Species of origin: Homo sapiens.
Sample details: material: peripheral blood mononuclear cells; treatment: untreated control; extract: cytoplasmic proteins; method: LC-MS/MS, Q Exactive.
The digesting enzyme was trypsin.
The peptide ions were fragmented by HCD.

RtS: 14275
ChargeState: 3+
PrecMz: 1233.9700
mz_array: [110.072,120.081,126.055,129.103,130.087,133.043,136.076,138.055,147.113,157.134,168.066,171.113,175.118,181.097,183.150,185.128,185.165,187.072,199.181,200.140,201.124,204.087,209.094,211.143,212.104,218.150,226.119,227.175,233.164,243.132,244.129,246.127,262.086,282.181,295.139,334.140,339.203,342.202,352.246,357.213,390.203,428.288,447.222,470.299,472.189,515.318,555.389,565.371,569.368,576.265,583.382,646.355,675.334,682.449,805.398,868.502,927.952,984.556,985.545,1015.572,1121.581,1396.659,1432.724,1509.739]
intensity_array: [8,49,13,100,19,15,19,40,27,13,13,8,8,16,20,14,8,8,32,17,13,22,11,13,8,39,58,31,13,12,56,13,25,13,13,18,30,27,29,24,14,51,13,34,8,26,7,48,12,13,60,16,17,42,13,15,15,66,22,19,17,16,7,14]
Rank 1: LLDKLVGEFLEVTC(cam)INPTFIC(cam)DHPQIMSPLAK as its M+1 isotope
Estimated probability: 80%
Lower-ranked matches: LLDKLVGEFLEVTC(cam)IN(deam)PTFIC(cam)DHPQIMSPLAK, 10%
A deamidated peptide is hard to tell from a heavier isotope of the unmodified one.
From protein: Lysine--tRNA ligase (KARS1, Q15046); Taxon: Homo sapiens
Peak assignments (top candidate): Imm-H at 110.072 | Imm-F at 120.081 | y1-H2O+ at 129.103 | y1-NH3+ at 130.087 | Imm-C(cam) at 133.043 | y1+ at 147.113 | LA-CO internal at 157.134 | PL-CO internal at 183.150 | LA internal at 185.128 | GE internal at 187.072 | a2+ at 199.181 | y2-H2O+ at 200.140 | y2-NH3+ at 201.124 | PL internal at 211.143 | NP internal at 212.104 | y2+ at 218.150 | PQ internal at 226.119 | b2+ at 227.175 | LE internal at 243.132 | DK internal at 244.129 | TC(cam) internal at 262.086 | PLA internal at 282.181 | GEF internal at 334.140 | PQI internal at 339.203 | b3+ at 342.202 | LDK internal at 357.213 | EFL internal at 390.203 | y4+ at 428.288 | GEFL internal at 447.222 | b4+ at 470.299 | y5+ at 515.318 | a5+ at 555.389 | b5-H2O+ at 565.371 | b5+ at 583.382 | y6+ at 646.355 | b6+ at 682.449 | b8+ at 868.502 | y16++ at 927.952 | y9+ at 984.556 | b9+ at 1015.572 | y12+ at 1396.659 | y13+ at 1509.739